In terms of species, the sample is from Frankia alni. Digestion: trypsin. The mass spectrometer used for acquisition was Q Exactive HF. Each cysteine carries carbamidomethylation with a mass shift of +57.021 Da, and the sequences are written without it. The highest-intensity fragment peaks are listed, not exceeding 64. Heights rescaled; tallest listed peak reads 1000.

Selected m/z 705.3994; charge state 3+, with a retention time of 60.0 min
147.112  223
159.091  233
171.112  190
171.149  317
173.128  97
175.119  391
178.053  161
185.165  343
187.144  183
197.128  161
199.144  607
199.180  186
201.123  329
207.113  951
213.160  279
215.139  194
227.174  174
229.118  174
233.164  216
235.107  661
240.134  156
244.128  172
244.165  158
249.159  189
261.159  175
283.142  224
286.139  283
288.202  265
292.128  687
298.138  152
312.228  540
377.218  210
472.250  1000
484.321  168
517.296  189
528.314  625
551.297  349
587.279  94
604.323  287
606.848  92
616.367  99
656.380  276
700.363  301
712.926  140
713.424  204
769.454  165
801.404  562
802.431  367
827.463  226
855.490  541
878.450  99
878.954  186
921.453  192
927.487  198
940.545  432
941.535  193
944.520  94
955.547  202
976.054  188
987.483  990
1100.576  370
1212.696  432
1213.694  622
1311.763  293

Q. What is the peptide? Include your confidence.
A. YAGIGDIIVGTVKDALPGAGVK
P(correct): 99%

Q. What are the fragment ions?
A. [(147.11, "y1"), (207.11, "a2"), (235.11, "b2"), (286.14, "internal IGD"), (292.13, "b3"), (528.31, "y6"), (606.85, "y13^2"), (656.38, "y14^2"), (712.93, "y15^2"), (713.42, "y15^2 13C"), (827.46, "y9"), (855.49, "y18^2"), (940.55, "y20^2"), (955.55, "y10"), (976.05, "y21^2"), (1212.70, "y13"), (1213.69, "y13 13C"), (1311.76, "y14")]

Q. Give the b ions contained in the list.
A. b2 and b3.